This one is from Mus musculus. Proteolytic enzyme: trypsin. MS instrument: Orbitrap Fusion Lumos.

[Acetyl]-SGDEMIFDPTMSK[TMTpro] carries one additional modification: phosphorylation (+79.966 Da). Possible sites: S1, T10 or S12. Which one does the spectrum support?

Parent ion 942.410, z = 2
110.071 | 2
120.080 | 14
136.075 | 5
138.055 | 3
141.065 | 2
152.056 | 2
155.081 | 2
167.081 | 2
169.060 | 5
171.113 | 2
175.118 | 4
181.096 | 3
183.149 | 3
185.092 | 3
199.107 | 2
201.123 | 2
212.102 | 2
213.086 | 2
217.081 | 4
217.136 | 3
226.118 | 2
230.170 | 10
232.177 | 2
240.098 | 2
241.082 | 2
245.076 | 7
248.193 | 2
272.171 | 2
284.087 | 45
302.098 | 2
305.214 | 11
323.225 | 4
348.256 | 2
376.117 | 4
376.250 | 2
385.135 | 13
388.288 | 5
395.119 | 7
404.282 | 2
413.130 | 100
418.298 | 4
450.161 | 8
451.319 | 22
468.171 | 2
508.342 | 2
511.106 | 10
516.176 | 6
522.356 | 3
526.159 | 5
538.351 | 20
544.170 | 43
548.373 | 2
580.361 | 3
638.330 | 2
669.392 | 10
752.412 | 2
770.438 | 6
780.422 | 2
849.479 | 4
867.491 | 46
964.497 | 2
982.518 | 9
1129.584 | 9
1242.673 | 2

The evidence from b4+ at 511.106, y5+ at 867.491 and y6+ at 982.518 fits S1 and not T10. The modification must be on S1, not on S12, to fit b4+ at 511.106, y2+ at 538.351 and y5+ at 867.491. The modified site is S1, giving [Acetyl]-S[Phospho]GDEMIFDPTMSK[TMTpro].

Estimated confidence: 99%
Marked peaks: 413.130 b4-H3PO4+, 867.491 y5+, 284.087 b3-H3PO4+, 544.170 b5-H3PO4+, 451.319 y1+, 538.351 y2+, 120.080 imm. F, 305.214 cleaved tag, 511.106 b4+, 669.392 y3+, 982.518 y6+, 1129.584 y7+, 245.076 int DE, 770.438 y4+, 169.060 b2-H3PO4+, 849.479 y5-H2O+, 376.117 int DEM, 217.081 int DE-CO, 185.092 int DP-CO, 181.096 int PT-H2O, 1242.673 y8+, 199.107 int PT, 213.086 int DP, 302.098 int GDE, 171.113 int PT-CO